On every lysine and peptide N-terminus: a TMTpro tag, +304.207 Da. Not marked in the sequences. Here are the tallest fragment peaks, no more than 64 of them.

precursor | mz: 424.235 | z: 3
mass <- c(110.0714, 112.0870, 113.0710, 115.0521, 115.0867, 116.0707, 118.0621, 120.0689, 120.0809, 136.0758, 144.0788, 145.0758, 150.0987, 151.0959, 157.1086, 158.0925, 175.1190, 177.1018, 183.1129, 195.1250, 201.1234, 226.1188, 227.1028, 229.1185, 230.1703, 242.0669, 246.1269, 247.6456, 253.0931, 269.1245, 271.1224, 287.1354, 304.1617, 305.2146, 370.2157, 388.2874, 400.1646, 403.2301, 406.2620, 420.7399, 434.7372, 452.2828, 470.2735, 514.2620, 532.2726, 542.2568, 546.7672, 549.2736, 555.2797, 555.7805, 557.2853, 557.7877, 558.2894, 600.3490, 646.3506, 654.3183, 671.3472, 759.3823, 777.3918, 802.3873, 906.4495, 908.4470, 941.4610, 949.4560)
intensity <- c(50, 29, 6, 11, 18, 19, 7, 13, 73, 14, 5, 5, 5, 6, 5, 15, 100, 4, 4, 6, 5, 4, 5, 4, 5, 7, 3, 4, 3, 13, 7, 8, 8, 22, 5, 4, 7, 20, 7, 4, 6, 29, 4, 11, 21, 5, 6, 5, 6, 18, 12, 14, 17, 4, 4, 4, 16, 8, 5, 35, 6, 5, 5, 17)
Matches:
- FMREVER, almost certain
Modifications: only the fixed ones; Backbone bonds with an ion: 5 of 6; Organism: Homo sapiens; Residues the ladder does not order: M2-R3
Peaks accounted for: immonium R-NH3 = 112.0870, immonium F = 120.0809, y1-H2O = 157.1086, y1-NH3 = 158.0925, y1 = 175.1190, EV-CO internal = 201.1234, EV internal = 229.1185, y2-NH3 = 287.1354, y2 = 304.1617, intact tag = 305.2146, b3++ = 370.2157, y3 = 403.2301, b4++ = 434.7372, b1 = 452.2828, y4-H2O = 514.2620, y4 = 532.2726, y5-NH3 = 671.3472, y6-NH3 = 802.3873

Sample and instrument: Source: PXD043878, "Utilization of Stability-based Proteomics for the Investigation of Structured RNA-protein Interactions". The sample was sourced from Homo sapiens. Experimental condition: strain: LNCaP; material: nuclear lysate. Digestion: trypsin. Which instrument and fragmentation? Orbitrap Exploris 480 and HCD.